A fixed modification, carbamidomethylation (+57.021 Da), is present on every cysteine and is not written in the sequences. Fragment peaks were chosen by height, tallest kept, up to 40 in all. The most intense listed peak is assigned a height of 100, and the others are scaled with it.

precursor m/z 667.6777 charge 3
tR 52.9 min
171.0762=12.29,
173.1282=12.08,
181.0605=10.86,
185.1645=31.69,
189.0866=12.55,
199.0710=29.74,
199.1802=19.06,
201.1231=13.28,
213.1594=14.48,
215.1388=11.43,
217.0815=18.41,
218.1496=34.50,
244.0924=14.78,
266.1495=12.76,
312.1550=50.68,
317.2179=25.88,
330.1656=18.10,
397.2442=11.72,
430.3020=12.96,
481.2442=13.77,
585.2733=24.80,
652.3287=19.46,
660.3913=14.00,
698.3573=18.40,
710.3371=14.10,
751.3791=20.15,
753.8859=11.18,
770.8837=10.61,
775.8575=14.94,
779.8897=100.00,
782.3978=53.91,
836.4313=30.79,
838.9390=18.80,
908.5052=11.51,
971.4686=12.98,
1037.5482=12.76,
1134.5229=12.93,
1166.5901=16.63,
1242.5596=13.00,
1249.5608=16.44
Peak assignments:
185.16	internal IV-CO
189.09	a2+
199.07	b2-H2O+
201.12	y2-NH3+
213.16	internal IV
217.08	b2+
218.15	y2+
312.16	b3-H2O+
317.22	y3+
330.17	b3+
430.30	y4+
652.33	y11++
660.39	y6+
751.38	y13++
770.88	y14-H2O++
779.89	y14++
836.43	y15++
908.51	y8+
1037.55	y9+
1166.59	y10+
Suggested sequence: ESLLGPTHEETFTEIVAK (0.99)
Modifications: none | Elemental formula: C89H141N21O31 | Mass error: +0.5 ppm | Cleavages seen: 12 of 17 | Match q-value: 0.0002 | Observed mass: 2000.011 Da

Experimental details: Protein cleavage by trypsin. The measurements used Orbitrap Fusion as the mass spectrometer and HCD for fragmentation.